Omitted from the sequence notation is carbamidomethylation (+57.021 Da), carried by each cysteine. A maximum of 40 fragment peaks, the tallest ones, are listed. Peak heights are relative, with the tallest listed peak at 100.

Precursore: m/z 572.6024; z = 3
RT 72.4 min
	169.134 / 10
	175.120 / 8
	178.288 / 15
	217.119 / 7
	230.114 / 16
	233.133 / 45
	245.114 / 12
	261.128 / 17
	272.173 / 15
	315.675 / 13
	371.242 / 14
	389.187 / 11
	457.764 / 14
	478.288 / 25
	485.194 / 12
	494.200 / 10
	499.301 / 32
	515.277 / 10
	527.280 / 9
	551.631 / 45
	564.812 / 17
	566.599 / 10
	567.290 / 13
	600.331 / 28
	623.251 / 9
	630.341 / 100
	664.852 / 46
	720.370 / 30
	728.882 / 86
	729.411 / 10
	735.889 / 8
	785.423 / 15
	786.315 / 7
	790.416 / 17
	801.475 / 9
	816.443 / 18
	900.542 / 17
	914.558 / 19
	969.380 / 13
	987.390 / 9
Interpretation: MTEFNYNSVMQVPR, 99%
Molecular formula: C74H114N20O23S2 | Calculated mass: 1714.7807 Da | Intensity explained: 31% | Backbone bonds with an ion: 9 of 13 | Protein: Large ribosomal subunit protein uL5 (rplE, P62401) | Peptide ends: one end was not made by the enzyme | Order taken from the database: M1-N5
Fragment ions: y1 at 175.120, y2 at 272.173, y5++ at 315.675, y3 at 371.242, y4 at 499.301, precursor-H2O+++ at 566.599, b5 at 623.251, y5 at 630.341, y6 at 729.411, b6 at 786.315, y7 at 816.443, b8-H2O at 969.380, b8 at 987.390

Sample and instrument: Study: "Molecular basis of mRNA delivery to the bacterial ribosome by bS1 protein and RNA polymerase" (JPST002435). Source organism: Escherichia coli. Protein cleavage by trypsin. The instrument in this experiment was Orbitrap Fusion Lumos; ions were fragmented by HCD.